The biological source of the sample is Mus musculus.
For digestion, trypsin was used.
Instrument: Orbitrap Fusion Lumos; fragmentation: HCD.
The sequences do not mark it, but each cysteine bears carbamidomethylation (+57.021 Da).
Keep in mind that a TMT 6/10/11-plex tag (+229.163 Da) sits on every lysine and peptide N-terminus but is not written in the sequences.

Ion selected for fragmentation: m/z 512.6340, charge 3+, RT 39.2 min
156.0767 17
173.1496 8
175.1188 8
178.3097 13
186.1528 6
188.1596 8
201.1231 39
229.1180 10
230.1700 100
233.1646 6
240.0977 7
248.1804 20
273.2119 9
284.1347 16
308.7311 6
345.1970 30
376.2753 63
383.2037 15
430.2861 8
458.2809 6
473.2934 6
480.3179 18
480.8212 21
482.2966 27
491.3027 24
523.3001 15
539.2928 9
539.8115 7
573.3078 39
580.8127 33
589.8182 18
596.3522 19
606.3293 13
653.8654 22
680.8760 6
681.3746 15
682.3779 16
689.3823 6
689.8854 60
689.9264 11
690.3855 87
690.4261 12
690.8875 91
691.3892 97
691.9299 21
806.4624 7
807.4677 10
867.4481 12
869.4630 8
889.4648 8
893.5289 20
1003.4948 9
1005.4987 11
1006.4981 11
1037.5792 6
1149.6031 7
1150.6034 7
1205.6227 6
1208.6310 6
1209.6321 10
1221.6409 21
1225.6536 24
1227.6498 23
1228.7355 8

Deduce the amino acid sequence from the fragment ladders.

With m/z 512.6340 and charge 3+, the precursor has a neutral mass of 1534.880 Da.

Starting from water plus a proton (19.018), the y series reads from the C-terminus:
y1 376.2753: +357.2575 = K(+229.16)
y2 491.3027: +115.0274 = D
y3 606.3293: +115.0266 = D
Last y ion to MH+: 929.56 = a gap of unknown composition

b series, N-terminal residue first, counted from a proton (1.007):
b1 345.1970: +344.1897 = D with the terminal +229.16
b2 458.2809: +113.0839 = L/I
b3 573.3078: +115.0269 = D

Given the precursor mass, the b ion at 573.3078 and the y ion at 606.3293 break bonds that are 357.26 apart: K(+229.16)

Matched to DLDKDDK, 1534.881 Da calc. The mass differences alone cannot distinguish L from I.

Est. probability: 0.99
Annotation: whole tag 230.1700; b_1 345.1970; y_1 376.2753; a_2 430.2861; b_2 458.2809; y_2-H2O 473.2934; y_4(2+) 482.2966; y_2 491.3027; b_5(2+) 523.3001; y_5(2+) 539.8115; b_3 573.3078; b_6(2+) 580.8127; y_6(2+) 596.3522; y_3 606.3293